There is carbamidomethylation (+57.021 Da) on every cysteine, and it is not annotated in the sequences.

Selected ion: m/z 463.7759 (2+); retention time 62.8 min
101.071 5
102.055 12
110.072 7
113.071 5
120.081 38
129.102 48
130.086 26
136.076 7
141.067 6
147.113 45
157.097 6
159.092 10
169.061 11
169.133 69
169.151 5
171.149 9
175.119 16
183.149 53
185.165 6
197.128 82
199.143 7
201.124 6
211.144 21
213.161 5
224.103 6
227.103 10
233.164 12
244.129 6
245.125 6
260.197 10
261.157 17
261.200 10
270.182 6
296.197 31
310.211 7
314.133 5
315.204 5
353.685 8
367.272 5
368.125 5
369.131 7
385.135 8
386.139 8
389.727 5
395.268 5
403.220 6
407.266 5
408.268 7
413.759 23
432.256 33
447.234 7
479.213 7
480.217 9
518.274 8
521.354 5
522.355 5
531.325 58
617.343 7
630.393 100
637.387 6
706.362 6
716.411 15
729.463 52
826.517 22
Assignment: PIVVAWNK, probability 99%
Share of listed intensity explained: 26%
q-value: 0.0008
Protein match: Extra-cytoplasmic Solute Receptor protein (bug, Q1LR19)
Protein positions: 222-229
Neutral mass: 925.537 Da
Order not fixed by the main ion series: P1-I2
What each peak is:
183.15,a2
129.10,y1-18
147.11,y1
130.09,y1-17
211.14,b2
261.16,y2
716.41,y6
159.09,imm(W)
518.27,y4
617.34,y5
310.21,b3
447.23,y3
244.13,y2-17
270.18,internal VVA

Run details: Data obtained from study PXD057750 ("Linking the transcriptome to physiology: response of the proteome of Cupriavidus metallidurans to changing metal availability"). The sample analysed here came from Cupriavidus metallidurans CH34. Proteins were digested with trypsin. Note that the data were acquired on Orbitrap Exploris 480 with HCD fragmentation.